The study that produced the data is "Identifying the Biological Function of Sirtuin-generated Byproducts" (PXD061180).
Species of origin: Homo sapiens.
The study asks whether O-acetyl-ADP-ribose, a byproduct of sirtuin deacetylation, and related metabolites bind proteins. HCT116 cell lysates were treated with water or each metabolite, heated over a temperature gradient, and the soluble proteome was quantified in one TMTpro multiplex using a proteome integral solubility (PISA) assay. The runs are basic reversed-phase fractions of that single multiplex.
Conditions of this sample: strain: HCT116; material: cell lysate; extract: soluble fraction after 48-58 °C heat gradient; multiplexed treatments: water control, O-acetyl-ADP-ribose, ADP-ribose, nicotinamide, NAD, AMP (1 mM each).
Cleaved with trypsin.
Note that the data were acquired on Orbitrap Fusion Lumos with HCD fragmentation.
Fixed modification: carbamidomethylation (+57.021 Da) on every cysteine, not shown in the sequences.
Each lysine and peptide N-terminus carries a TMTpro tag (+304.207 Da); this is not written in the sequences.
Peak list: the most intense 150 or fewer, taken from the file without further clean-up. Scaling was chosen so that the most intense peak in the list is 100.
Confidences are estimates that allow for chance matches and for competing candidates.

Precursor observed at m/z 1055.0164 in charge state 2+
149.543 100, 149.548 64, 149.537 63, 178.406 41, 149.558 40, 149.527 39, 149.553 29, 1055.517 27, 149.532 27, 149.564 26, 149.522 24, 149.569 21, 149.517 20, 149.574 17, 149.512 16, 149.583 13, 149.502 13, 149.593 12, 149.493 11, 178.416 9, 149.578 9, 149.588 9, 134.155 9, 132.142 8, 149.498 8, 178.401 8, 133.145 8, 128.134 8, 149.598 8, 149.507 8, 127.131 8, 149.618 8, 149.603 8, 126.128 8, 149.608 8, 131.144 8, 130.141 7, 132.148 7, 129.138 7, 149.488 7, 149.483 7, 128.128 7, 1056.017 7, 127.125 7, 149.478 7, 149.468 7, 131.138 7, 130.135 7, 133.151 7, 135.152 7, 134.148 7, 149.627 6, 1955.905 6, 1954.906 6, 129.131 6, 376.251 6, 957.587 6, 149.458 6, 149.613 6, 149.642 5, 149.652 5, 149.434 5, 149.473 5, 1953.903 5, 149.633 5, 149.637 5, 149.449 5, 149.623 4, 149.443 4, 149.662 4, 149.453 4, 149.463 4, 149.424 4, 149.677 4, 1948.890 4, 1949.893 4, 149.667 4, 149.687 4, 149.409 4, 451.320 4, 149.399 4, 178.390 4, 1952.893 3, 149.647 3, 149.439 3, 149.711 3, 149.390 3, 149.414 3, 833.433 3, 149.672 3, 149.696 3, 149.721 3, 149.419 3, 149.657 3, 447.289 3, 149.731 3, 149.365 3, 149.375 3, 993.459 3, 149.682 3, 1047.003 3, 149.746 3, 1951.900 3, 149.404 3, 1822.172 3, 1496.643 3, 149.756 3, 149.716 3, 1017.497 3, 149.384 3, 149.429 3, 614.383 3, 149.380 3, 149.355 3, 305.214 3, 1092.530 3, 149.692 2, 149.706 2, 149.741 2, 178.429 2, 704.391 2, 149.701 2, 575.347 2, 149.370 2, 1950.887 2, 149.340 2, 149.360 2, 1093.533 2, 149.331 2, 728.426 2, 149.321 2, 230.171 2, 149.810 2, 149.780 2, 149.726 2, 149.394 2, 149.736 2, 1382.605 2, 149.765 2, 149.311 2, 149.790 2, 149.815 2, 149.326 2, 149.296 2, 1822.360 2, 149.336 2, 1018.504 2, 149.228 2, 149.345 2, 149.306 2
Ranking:
  AAQEECVCENYK (85%)
Mods: only the fixed ones
Monoisotopic mass: 2108.0164 Da
Explained intensity: 15%
Backbone bonds with an ion: 10 of 11
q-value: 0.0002
Protein match: Epithelial cell adhesion molecule (EPCAM, P16422)
Termini: one end was not made by the enzyme
Annotated peaks:
134.155  tag reporter
132.142  tag reporter
133.145  tag reporter
128.134  tag reporter
127.131  tag reporter
126.128  tag reporter
131.144  tag reporter
130.141  tag reporter
132.148  tag reporter
129.138  tag reporter
128.128  tag reporter
127.125  tag reporter
131.138  tag reporter
130.135  tag reporter
133.151  tag reporter
135.152  tag reporter
134.148  tag reporter
129.131  tag reporter
376.251  b(1)
451.320  y(1)
833.433  b(5)
447.289  b(2)
993.459  b(6)
1017.497  y(5)
614.383  y(2)
305.214  intact tag
1092.530  b(7)
704.391  b(4)
575.347  b(3)
1093.533  b(7) isotope
728.426  y(3)
1018.504  y(5) isotope